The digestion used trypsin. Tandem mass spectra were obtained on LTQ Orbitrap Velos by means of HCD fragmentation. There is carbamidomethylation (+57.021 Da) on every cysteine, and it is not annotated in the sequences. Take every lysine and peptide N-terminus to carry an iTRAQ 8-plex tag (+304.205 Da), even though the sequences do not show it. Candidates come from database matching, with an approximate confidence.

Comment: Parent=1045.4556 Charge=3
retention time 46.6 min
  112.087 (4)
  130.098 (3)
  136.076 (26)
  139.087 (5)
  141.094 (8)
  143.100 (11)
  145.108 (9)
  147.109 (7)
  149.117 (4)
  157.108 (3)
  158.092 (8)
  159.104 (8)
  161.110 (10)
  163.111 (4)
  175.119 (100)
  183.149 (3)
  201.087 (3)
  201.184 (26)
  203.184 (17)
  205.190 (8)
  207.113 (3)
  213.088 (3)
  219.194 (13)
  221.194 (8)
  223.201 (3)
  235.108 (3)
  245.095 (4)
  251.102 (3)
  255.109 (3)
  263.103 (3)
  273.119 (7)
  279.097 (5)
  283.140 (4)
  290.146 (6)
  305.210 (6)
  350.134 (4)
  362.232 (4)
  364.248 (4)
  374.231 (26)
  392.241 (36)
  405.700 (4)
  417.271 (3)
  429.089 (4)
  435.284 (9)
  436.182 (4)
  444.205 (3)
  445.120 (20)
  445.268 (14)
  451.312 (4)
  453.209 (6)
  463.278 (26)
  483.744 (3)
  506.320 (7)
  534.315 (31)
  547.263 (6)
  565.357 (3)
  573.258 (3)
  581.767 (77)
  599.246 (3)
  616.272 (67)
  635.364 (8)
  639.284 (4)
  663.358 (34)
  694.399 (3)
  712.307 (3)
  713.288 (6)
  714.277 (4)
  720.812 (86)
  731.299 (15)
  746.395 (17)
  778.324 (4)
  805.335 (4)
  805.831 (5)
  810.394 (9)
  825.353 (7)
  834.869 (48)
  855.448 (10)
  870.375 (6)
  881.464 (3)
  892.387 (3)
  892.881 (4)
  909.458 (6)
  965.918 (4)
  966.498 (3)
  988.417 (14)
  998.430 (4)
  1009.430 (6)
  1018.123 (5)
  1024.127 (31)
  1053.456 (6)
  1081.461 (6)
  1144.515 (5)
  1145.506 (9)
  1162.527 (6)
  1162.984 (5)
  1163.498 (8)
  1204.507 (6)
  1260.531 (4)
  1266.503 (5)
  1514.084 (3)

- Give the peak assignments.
  112.087 immonium R-NH3, 136.076 immonium Y, 157.108 y1-H2O, 158.092 y1-NH3, 175.119 y1, 201.087 int(AE), 207.113 int(SF-CO), 235.108 int(SF), 251.102 int(DY-CO), 263.103 int(FD), 273.119 y2-NH3, 279.097 int(DY), 290.146 y2, 305.210 whole tag, 350.134 int(SFD), 364.248 a1, 392.241 b1, 435.284 a2, 436.182 y3-NH3, 444.205 y6++, 445.268 b2-H2O, 453.209 y3, 463.278 b2, 506.320 a3, 534.315 b3, 547.263 int(DFQR), 573.258 y8-NH3++, 581.767 y8++, 599.246 y4-NH3, 616.272 y4, 635.364 a4, 639.284 y9++, 663.358 b4, 712.307 y10-NH3++, 713.288 y5-H2O, 714.277 y5-NH3, 720.812 y10++, 731.299 y5, 746.395 b5-CH4SO, 778.324 y11++, 810.394 b5, 834.869 y12++, 870.375 y6-NH3, 892.387 y13++, 892.881 y13++ isotope, 909.458 b6-CH4SO, 965.918 y14++, 998.430 y7-NH3, 1009.430 y15++, 1024.127 precursor-CH4SO+++, 1081.461 y17++, 1144.515 y8-H2O, 1145.506 y8-NH3, 1162.527 y8, 1162.984 y18++, 1163.498 y18++ isotope, 1260.531 y9-NH3

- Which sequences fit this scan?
  SAAEM(+15.99)YGSSFDLDYDFQRDYYDR (99%)